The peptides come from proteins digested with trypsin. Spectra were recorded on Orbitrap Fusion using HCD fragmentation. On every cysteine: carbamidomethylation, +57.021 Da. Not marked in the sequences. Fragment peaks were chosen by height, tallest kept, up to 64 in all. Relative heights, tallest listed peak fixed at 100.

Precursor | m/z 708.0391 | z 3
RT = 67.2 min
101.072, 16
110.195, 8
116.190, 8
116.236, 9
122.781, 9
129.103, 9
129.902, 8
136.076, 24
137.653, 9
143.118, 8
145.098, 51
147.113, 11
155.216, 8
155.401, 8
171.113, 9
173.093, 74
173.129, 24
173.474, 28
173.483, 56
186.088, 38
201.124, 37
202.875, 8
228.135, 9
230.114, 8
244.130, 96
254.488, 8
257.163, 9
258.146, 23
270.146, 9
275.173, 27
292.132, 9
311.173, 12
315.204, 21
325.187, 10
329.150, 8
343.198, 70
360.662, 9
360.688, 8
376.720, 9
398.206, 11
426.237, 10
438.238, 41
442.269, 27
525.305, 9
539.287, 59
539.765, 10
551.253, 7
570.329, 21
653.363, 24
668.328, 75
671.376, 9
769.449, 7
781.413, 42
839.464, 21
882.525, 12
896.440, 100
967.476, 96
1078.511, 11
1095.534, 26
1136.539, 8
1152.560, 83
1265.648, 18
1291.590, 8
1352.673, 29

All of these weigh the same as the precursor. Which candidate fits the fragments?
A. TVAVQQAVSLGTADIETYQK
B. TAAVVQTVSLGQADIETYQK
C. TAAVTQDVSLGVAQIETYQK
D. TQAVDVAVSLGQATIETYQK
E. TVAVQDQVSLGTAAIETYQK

TAAVVQTVSLGQADIETYQK, listed as B.

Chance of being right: 99%
Fragment assignments: Q immonium = 101.07, y1-H2O = 129.10, Y immonium = 136.08, internal AV-CO = 143.12, a2 = 145.10, y1 = 147.11, internal AV = 171.11, b2 = 173.09, internal TV-CO = 173.13, internal GQ = 186.09, internal TV = 201.12, internal VQ = 228.14, internal QT = 230.11, b3 = 244.13, y2-H2O = 257.16, y2-NH3 = 258.15, y4 2+ = 270.15, y2 = 275.17, internal YQ = 292.13, a4 = 315.20, b4-H2O = 325.19, b4 = 343.20, y3 = 438.24, b5 = 442.27, y4 = 539.29, b6 = 570.33, b7-H2O = 653.36, y5 = 668.33, b7 = 671.38, y6 = 781.41, b9-H2O = 839.46, y7 = 896.44, y8 = 967.48, y9-NH3 = 1078.51, y9 = 1095.53, y10 = 1152.56, y11 = 1265.65, y12 = 1352.67